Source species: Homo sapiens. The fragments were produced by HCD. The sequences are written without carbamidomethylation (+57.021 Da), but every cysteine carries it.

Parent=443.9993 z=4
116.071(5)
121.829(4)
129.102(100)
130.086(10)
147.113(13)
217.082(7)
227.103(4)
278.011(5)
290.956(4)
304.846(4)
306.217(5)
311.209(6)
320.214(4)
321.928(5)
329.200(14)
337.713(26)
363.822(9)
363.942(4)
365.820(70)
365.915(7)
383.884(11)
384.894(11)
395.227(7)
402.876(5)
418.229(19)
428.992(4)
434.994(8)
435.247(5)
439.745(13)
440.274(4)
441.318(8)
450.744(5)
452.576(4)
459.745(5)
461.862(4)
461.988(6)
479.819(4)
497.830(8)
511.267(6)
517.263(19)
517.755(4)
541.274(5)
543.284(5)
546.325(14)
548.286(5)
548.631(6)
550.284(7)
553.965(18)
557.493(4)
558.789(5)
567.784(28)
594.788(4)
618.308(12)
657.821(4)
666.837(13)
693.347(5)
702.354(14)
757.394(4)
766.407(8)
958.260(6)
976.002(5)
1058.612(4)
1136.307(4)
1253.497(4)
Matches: {"LKKAPTTDEDKKAAEK": "very strong, 99%"}
Chemical formula: C76H133N21O27
Calculated monoisotopic mass: 1771.9680 Da
Error: +0.1 ppm
Neutral mass: 1771.968 Da
Residues the ladder does not order: A13-E15
Assignments: 129.102: y1-18 | 567.784: y10^2 | 337.713: y6^2 | 418.229: y4 | 517.263: y9^2 | 553.965: y15^3 | 546.325: y5 | 702.354: y13^2 | 329.200: y6-17^2 | 147.113: y1 | 439.745: precursor-17^4 | 666.837: y12^2 | 618.308: y11^2 | 130.086: y1-17 | 441.318: b4 | 766.407: y14^2 | 217.082: internal TD | 550.284: b10^2 | 395.227: y7^2 | 511.267: y14^3 | 311.209: b6-18^2 | 693.347: y13-18^2 | 459.745: y8^2 | 541.274: b10-18^2 | 450.744: y8-18^2 | 757.394: y14-18^2 | 320.214: b6^2 | 657.821: y12-18^2